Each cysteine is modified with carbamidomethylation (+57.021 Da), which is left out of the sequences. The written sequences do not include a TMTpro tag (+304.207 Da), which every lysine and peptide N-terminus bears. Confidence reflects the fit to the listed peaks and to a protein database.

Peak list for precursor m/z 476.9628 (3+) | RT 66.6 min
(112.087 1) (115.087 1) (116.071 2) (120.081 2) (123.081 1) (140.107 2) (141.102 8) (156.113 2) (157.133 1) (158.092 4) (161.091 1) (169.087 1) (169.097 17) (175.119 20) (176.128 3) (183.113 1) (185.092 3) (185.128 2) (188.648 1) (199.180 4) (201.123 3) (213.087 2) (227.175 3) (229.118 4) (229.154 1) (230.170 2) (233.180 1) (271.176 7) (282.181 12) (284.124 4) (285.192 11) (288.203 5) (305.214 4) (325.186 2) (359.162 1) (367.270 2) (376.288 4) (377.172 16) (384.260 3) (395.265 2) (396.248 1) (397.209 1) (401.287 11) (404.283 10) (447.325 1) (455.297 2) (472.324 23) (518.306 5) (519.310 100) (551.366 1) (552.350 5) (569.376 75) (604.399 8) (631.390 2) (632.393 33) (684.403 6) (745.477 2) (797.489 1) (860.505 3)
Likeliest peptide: VDILDPALLR
Certainty: secure, 99%
Formula: C59[13C]7H114N14[15N]2O18
Mass error: -0.5 ppm
Intensity explained: 88%
Bond coverage: 9 of 9
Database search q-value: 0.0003
Organism: Homo sapiens
Observed mass: 1427.867 Da
Residues the ladder does not order: none
Assigned peaks:
(112.087 1)(imm. R-17) (115.087 1)(?) (116.071 2)(?) (120.081 2)(?) (123.081 1)(?) (140.107 2)(?) (141.102 8)(int(PA-28)) (156.113 2)(?) (157.133 1)(int(AL-28)) (158.092 4)(y1-17) (161.091 1)(?) (169.087 1)(?) (169.097 17)(int(PA)) (175.119 20)(y1) (176.128 3)(?) (183.113 1)(?) (185.092 3)(int(DP-28)) (185.128 2)(int(AL)) (188.648 1)(?) (199.180 4)(int(IL-28)) (201.123 3)(int(DI-28)) (213.087 2)(int(DP)) (227.175 3)(int(IL)) (229.118 4)(int(DI)) (229.154 1)(?) (230.170 2)(?) (233.180 1)(?) (271.176 7)(y2-17) (282.181 12)(int(PAL)) (284.124 4)(int(DPA)) (285.192 11)(y5(2+)) (288.203 5)(y2) (305.214 4)(intact tag) (325.186 2)(?) (359.162 1)(?) (367.270 2)(?) (376.288 4)(a1) (377.172 16)(?) (384.260 3)(y3-17) (395.265 2)(int(PALL)) (396.248 1)(?) (397.209 1)(int(LDPA)) (401.287 11)(y3) (404.283 10)(b1) (447.325 1)(?) (455.297 2)(y4-17) (472.324 23)(y4) (518.306 5)(?) (519.310 100)(b2) (551.366 1)(?) (552.350 5)(y5-17) (569.376 75)(y5) (604.399 8)(a3) (631.390 2)(?) (632.393 33)(b3) (684.403 6)(y6) (745.477 2)(b4) (797.489 1)(y7) (860.505 3)(b5)

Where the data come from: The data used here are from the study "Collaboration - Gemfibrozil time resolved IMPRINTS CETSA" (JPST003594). Sample organism: Homo sapiens. The protein sample was treated with trypsin for digestion. Instrument: Q Exactive; fragmentation: HCD.